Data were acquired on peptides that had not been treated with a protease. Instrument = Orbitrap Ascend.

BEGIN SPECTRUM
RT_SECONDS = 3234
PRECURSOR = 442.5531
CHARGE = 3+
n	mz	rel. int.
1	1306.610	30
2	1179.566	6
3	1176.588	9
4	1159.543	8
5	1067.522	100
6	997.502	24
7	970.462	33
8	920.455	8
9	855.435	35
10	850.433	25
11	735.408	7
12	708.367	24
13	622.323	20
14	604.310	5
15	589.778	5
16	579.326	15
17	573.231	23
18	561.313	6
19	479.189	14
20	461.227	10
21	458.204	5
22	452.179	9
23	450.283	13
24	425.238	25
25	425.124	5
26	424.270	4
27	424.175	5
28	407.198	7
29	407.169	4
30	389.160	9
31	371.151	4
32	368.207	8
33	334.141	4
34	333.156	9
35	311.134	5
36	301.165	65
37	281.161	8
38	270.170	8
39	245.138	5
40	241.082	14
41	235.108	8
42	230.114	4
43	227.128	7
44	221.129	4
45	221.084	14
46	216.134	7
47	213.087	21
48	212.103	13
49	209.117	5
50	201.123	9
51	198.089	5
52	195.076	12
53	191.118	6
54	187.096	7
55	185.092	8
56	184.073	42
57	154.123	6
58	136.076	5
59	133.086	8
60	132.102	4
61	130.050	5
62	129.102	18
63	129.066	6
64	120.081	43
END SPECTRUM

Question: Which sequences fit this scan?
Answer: QEAFDISKKEM (99%)

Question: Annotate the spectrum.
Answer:
| m/z | ion |
|---|---|
| 120.081 | F immonium |
| 230.114 | a2 |
| 241.082 | b2-NH3 |
| 311.134 | b3-H2O |
| 334.141 | int AFD |
| 368.207 | y6^2 |
| 407.198 | y3 |
| 458.204 | b4-H2O |
| 573.231 | b5-H2O |
| 604.310 | y5-H2O |
| 622.323 | y5 |
| 735.408 | y6 |
| 850.433 | y7 |
| 997.502 | y8 |
| 1176.588 | b10 |
| 1179.566 | y10-H2O |
Apparently also in the isolation window: QEPDFEEKRF, charge 3, m/z 442.21; its peaks: y3 450.283, y4 579.326, y5 708.367, y6 855.435, y7 970.462, y8 1067.522, b9 1159.543